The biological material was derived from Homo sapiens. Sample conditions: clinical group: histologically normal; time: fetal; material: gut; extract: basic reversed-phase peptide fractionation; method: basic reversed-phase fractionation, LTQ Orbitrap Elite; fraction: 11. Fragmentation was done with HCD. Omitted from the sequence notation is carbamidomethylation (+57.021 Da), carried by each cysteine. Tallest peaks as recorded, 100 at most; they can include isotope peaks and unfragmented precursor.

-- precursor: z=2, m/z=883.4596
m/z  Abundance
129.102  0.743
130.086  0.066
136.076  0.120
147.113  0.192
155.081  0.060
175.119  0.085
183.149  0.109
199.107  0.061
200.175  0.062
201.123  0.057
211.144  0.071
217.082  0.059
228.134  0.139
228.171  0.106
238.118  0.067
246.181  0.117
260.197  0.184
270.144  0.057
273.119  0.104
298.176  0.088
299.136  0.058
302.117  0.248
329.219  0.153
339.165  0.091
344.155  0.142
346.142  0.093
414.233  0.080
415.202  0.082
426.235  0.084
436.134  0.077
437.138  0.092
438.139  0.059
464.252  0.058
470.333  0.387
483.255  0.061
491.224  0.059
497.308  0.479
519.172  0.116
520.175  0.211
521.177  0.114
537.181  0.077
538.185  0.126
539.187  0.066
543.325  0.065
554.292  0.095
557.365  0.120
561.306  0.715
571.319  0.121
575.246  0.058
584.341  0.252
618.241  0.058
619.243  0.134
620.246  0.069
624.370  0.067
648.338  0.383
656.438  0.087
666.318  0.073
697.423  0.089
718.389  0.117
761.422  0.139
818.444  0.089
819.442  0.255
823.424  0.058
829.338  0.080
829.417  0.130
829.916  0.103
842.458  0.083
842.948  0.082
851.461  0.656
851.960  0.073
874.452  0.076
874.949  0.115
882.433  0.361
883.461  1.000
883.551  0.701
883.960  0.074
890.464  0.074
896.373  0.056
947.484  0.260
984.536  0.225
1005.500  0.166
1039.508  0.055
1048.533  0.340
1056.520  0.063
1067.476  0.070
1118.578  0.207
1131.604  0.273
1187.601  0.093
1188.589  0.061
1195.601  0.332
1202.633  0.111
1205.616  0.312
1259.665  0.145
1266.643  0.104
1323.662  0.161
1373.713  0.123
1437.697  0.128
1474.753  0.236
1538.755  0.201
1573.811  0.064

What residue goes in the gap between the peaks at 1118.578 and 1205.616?
Peak-to-peak difference 87.038; matches serine (S), residue mass 87.032.

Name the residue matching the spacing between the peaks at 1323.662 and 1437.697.
The interval measures 114.035 and matches asparagine (N), residue mass 114.043.

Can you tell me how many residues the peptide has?
Residue count: 17.

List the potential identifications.
  KVTNGAFTGEISPGM[Oxidation]IK: 0.99

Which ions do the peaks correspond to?
  147.113 y1+
  260.197 y2+
  464.252 y4+
  561.306 y5+
  648.338 y6+
  761.422 y7+
  890.464 y8+
  947.484 y9+
  1048.533 y10+
  1195.601 y11+
  1266.643 y12+
  1323.662 y13+
  1437.697 y14+
  1538.755 y15+
  228.171 b2+
  329.219 b3+
  571.319 b6+
  718.389 b7+
  819.442 b8+
  1005.500 b10+
  1118.578 b11+
  1205.616 b12+
  129.102 y1-H2O+
  130.086 y1-NH3+
  497.308 y5-CH4SO+
  584.341 y6-CH4SO+
  697.423 y7-CH4SO+
  984.536 y10-CH4SO+
  1131.604 y11-CH4SO+
  1202.633 y12-CH4SO+
  1259.665 y13-CH4SO+
  1373.713 y14-CH4SO+
  1474.753 y15-CH4SO+
  1573.811 y16-CH4SO+
  211.144 b2-NH3+
  426.235 b4-NH3+
  483.255 b5-NH3+
  554.292 b6-NH3+
  1187.601 b12-H2O+
  1188.589 b12-NH3+
  200.175 a2+
  543.325 a6+
  851.461 precursor-CH4SO++
  874.452 precursor-H2O++
  874.949 precursor-NH3++
  883.461 precursor++
  155.081 internal-PG
  201.123 internal-VT
  273.119 internal-TNG
  298.176 internal-ISP
  302.117 internal-PGM[Oxidation]
  344.155 internal-TNGA
  415.202 internal-PGM[Oxidation]I
  851.960 precursor-CH4SO++ 13C
  883.960 precursor++ 13C

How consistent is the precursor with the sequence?
Compared with the calculated m/z (883.4613), the error amounts to -1.9 ppm.

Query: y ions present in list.
y1, y2, y4, y5, y6, y7, y8, y9, y10, y11, y12, y13, y14 and y15.

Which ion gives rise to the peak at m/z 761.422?
Ion: y7+. m/z: 761.422. Corresponds to the last 7 residues (ISPGMIK), charge 1+.

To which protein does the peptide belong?
Triosephosphate isomerase (TPI1, P60174), residues 69 to 85.